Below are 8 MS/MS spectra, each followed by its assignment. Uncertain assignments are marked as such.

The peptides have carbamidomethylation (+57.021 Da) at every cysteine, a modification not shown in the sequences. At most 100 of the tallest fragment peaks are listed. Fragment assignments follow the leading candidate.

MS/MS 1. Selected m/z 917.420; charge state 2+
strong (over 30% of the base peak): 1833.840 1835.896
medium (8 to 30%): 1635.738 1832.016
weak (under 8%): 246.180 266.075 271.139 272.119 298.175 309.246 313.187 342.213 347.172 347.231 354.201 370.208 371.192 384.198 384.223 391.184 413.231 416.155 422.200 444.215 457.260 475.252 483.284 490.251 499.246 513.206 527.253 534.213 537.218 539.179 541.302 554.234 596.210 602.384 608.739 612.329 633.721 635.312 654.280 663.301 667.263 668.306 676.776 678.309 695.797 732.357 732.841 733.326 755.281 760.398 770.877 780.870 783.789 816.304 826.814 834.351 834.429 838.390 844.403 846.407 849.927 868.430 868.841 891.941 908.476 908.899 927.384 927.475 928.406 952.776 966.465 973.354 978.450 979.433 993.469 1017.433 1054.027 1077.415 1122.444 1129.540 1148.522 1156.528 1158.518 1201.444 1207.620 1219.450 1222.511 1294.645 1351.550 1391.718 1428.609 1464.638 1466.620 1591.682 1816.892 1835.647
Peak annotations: y2 +VK 246.180 | y4 +ED 490.251 | y6 +GM 678.309 | y8 +HY 978.450 | y10 +ED 1222.511 | y11 +E 1351.550 | y12 +L 1464.638 | b3 +AQA 271.139 | b4 +V 370.208 | b5 +L 483.284 | b6 +E 612.329 | b9 +EDH 993.469 | b10 +Y 1156.528 | y11-18(2+) 667.263 | b8-18 838.390 | a4 342.213 | precursor-17(2+) 908.899 | precursor 1833.840
Interpretation: AQAVLEEDHYGMEDVK
Confidence: highly likely, 90%
Intensity explained: 36%
Cleavages seen: 9 of 15
Source protein: Lon protease homolog, mitochondrial (LONP1, P36776)
Measured neutral mass: 1832.825 Da

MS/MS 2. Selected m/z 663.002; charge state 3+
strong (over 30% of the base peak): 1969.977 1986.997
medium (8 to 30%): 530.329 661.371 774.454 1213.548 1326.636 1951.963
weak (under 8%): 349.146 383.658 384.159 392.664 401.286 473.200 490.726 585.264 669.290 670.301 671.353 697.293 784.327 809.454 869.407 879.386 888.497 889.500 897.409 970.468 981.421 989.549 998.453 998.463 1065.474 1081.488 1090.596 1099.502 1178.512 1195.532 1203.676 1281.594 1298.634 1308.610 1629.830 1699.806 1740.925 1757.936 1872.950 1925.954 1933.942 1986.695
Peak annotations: y3 +ILR 401.286 | y4 +E 530.329 | y5 +M 661.371 | y6 +I 774.454 | y7 +N 888.497 | y8 +T 989.549 | y9 +T 1090.596 | y10 +L 1203.676 | y14 1629.830 | y15 +K 1757.936 | b7-17(2+) 383.658 | b8-17 879.386 | b9-17(2+) 490.726 | b10-17 1081.488 | b11-17 1195.532 | b12-17 1308.610 | b7-17(2+)+i 384.159 | y7+i 889.500
Interpretation: NNKDSHSLTTNIMEILR selected as M+1
Confidence: highly likely, 90%
Intensity explained: 31%
Cleavages seen: 10 of 16
Measured neutral mass: 1985.984 Da (M+1 peak)

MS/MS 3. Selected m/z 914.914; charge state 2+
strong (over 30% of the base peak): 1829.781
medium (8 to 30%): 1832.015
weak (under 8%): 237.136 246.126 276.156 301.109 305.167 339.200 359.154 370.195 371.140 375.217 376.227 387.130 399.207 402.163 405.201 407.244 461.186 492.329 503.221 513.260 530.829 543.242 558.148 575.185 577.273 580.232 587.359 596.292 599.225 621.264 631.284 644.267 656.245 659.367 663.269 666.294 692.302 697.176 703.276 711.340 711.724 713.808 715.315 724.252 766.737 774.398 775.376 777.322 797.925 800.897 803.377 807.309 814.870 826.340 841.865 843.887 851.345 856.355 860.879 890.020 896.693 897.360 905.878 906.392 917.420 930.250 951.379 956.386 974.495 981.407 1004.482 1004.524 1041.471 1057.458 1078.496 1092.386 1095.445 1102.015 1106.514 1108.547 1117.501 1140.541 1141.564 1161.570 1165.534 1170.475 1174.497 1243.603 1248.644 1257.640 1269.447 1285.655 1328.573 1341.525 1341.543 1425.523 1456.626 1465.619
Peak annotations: y2 +EK 276.156 | y3 +V 375.217 | y6 +NGI 659.367 | y7 +D 774.398 | y9 +MV 1004.524 | y10 +H 1141.564 | b3 +NDA 301.109 | b5 +NC 575.185 | b8 +IHM 956.386 | b10 +VD 1170.475 | b12 +NG 1341.525 | b15(2+) +IVE 841.865 | b7-18 807.309 | precursor-17(2+) 906.392
Interpretation: NDANCIHMVDNGIVEK
Confidence: highly likely, 90%
Intensity explained: 14%
Cleavages seen: 11 of 15
Source protein: Rap1 GTPase-GDP dissociation stimulator 1 (RAP1GDS1, P52306)
Measured neutral mass: 1827.813 Da

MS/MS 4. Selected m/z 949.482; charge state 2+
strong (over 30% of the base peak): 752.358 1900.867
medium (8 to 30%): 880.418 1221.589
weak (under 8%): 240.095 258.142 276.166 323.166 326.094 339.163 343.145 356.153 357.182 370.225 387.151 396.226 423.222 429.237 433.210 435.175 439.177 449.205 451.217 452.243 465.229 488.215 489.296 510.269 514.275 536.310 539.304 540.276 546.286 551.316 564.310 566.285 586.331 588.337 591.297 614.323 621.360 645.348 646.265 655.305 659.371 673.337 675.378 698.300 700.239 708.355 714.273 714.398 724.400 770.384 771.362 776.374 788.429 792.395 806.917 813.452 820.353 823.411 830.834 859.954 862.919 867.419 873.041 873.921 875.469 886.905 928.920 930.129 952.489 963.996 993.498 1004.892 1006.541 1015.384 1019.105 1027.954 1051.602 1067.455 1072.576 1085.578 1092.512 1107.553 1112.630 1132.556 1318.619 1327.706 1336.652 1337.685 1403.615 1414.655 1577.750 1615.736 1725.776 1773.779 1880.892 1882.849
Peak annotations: y4 540.276 | y5 +D 655.305 | y6 +P 752.358 | y7 +Q 880.418 | y8 +L 993.498 | y9 +N 1107.553 | y10 +N 1221.589 | b4 451.217 | b5 +I 564.310 | b4-18 433.210 | b5-18 546.286 | b6-18 659.371 | a4 423.222 | a5 536.310
Interpretation: VTSYIINNLQPDTTYR
Confidence: highly likely, 90%
Intensity explained: 25%
Cleavages seen: 9 of 15
Source protein: Fibronectin type-III domain-containing protein 3A (FNDC3A, Q9Y2H6)
Measured neutral mass: 1896.949 Da

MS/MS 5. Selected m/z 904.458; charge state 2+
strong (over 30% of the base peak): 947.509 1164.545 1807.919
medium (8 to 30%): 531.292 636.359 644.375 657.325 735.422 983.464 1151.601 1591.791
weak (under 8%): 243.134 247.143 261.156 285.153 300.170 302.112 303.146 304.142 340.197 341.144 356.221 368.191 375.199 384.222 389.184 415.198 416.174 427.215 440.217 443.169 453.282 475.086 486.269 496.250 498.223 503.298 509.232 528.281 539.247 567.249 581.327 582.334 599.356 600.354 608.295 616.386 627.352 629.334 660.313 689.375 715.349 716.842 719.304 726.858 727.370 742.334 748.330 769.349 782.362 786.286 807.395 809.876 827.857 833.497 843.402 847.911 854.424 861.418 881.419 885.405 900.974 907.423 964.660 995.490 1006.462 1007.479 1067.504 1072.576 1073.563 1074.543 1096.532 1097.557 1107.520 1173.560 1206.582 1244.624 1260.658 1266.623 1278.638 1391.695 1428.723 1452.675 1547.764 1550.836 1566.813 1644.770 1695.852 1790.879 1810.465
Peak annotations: y6 636.359 | y7 +V 735.422 | y9 +PD 947.509 | y11 +GF 1151.601 | y12 +D 1266.623 | y13(2+) +W 726.858 | y15(2+) +EI 847.911 | b2 +LE 243.134 | b3 +I 356.221 | b5 +WD 657.325 | b7 +GF 861.418 | y14-18 1547.764 | b7-18 843.402 | a5 629.334 | precursor 1807.919 | int(IWD) 415.198
Interpretation: LEIWDGFPDVGPHIGR
Confidence: almost certain, 99%
Intensity explained: 38%
Cleavages seen: 8 of 15
Source protein: Neuropilin-1 (NRP1, O14786)
Measured neutral mass: 1806.901 Da

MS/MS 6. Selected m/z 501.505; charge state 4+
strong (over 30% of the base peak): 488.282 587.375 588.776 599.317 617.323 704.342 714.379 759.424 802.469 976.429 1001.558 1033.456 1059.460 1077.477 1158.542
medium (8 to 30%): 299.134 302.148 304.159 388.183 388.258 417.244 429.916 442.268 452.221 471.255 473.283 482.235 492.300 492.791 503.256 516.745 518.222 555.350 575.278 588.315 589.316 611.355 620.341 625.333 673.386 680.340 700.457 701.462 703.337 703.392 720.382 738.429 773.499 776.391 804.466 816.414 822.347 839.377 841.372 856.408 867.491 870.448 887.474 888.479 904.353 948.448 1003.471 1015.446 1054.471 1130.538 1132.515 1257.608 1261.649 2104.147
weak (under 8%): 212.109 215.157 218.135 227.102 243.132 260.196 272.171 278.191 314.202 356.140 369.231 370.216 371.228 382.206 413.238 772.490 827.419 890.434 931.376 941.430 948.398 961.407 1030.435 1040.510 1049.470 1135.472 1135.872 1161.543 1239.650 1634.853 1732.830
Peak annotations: y2 +ER 304.159 | y3 +L 417.244 | y4 +A 488.282 | y5 +E 617.323 | y6 +P 714.379 | b7 839.377 | b8 +H 976.429 | b9 +T 1077.477 | b10(2+) +V 588.776 | y4-17 471.255 | y5-18 599.317 | y11-17 1261.649 | b7-17 822.347 | b9-18 1059.460 | b10-18 1158.542 | int(NHTV) 452.221
Interpretation: KTCAYTNHTVLPEALER
Confidence: almost certain, 99%
Intensity explained: 36%
Cleavages seen: 9 of 16
Measured neutral mass: 2001.991 Da

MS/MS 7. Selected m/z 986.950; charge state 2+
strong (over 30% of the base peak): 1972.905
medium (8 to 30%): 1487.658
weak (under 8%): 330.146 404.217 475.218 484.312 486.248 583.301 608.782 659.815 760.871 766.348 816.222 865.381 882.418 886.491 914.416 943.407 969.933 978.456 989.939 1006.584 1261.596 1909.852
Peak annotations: y3 +EQK 404.217 | y13 1487.658 | b4 486.248 | b5 +P 583.301 | precursor-17(2+) 978.456 | precursor 1972.905
Interpretation: VEEKPPNPMEGMTEEQK
Confidence: about even, 60%
Measured neutral mass: 1971.885 Da

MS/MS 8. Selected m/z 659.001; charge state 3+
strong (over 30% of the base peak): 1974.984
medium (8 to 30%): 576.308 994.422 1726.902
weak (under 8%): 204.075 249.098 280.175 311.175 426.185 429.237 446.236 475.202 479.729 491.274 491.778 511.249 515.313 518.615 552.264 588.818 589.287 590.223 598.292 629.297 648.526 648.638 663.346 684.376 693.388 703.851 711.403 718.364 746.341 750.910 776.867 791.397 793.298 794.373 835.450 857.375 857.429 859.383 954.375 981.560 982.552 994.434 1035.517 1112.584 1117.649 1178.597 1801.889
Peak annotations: y9 981.560 | y9(2+) 491.274 | y13(2+) 693.388 | y14(2+) +D 750.910 | y16 +PE 1726.902 | y16(3+) 576.308 | b2 +(pyro)-QH 249.098 | b4 +PE 475.202 | b5 +D 590.223 | b8 +PIG 857.375 | b9 +H 994.434 | y13-18(2+) 684.376 | precursor 1974.984 | int(PEDPI) 552.264
Interpretation: (pyro)-QHPEDPIGHPIMHLSGVK
Confidence: highly likely, 90%
Intensity explained: 68%
Cleavages seen: 5 of 17
Source protein: Aldehyde oxidase (AOX1, Q06278)
Measured neutral mass: 1973.981 Da

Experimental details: Organism of origin: Homo sapiens. Digest: trypsin. Note that the instrument was timsTOF Pro. Processing: isotope clusters collapsed and converted to charge 1; other peaks left as measured.